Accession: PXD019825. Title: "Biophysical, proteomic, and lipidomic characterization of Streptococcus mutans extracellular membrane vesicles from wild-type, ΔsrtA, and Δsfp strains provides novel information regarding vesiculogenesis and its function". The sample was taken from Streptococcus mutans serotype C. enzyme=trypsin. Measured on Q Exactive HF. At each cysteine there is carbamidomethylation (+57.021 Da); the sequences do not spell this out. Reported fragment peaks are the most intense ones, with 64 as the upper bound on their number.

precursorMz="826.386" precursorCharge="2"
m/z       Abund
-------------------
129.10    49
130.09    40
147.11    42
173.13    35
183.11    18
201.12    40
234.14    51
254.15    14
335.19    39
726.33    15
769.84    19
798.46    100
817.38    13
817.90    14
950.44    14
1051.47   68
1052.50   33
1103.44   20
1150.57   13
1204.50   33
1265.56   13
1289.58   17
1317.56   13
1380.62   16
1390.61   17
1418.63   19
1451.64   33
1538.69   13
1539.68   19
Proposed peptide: LSADDVTSYETITSK with a sodium ion in place of a proton (+21.982 Da); the site is not settled, high
Protein: Maltose/maltodextrin ABC transporter, sugar-binding protein MalX (malX, Q8DT28); Protein positions: 155-169; Organism: Streptococcus mutans; Measured neutral mass: 1650.757 Da
Marked peaks:
y1	147.11
y2	234.14
y3	335.19
y8	950.44
y9	1051.47
y10	1150.57
y11	1265.56
y12	1380.62
y13	1451.64
y13^2	726.33
y14	1538.69
y14^2	769.84
b2	201.12
b10	1103.44
b11	1204.50
b12	1317.56
b13	1418.63
y1-H2O	129.10
y1-NH3	130.09
b2-H2O	183.11
b3-H2O	254.15
a2	173.13
a12	1289.58
precursor-H2O^2	817.38